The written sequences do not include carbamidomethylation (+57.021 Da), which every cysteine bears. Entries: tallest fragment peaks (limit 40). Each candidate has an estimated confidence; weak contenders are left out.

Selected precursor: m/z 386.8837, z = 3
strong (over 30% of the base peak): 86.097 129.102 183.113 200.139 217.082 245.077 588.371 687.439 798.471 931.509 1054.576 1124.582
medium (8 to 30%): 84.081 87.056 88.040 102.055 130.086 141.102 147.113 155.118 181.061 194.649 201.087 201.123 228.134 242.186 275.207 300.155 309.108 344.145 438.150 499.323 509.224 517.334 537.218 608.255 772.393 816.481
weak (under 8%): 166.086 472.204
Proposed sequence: NIDEVAELKK (prob. 99%)
Molecular formula: C50H87N13O18
Error: +0.1 ppm
Cleavages seen: 8 of 9
Fragment ions:
m/z 147.113: y1
m/z 275.207: y2
m/z 194.649: y3^2
m/z 517.334: y4
m/z 588.371: y5
m/z 687.439: y6
m/z 816.481: y7
m/z 931.509: y8
m/z 228.134: b2
m/z 472.204: b4
m/z 129.102: y1-H2O
m/z 130.086: y1-NH3
m/z 499.323: y4-H2O
m/z 798.471: y7-H2O
m/z 87.056: a1
m/z 200.139: a2
m/z 201.087: internal AE
m/z 217.082: internal DE-CO
m/z 242.186: internal LK
m/z 245.077: internal DE
m/z 300.155: internal EVA
m/z 344.145: internal DEV
m/z 84.081: immonium K-NH3
m/z 86.097: immonium L/I
m/z 88.040: immonium D
m/z 102.055: immonium E

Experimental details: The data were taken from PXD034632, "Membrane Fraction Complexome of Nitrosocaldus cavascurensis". Species of origin: Candidatus Nitrosocaldus cavascurensis. The sample: material: cell membrane fraction; medium: freshwater medium with 1 mM ammonium chloride and 1 mM pyruvate; setting: bioreactor batch culture at 68 °C, pH 7.0; extract: n-dodecyl-beta-D-maltoside solubilized membrane proteins, blue-native PAGE gel bands. Enzyme: trypsin. Mass spectrometer: Q Exactive HF. Charge deconvolution was applied to those fragments whose charge was readable.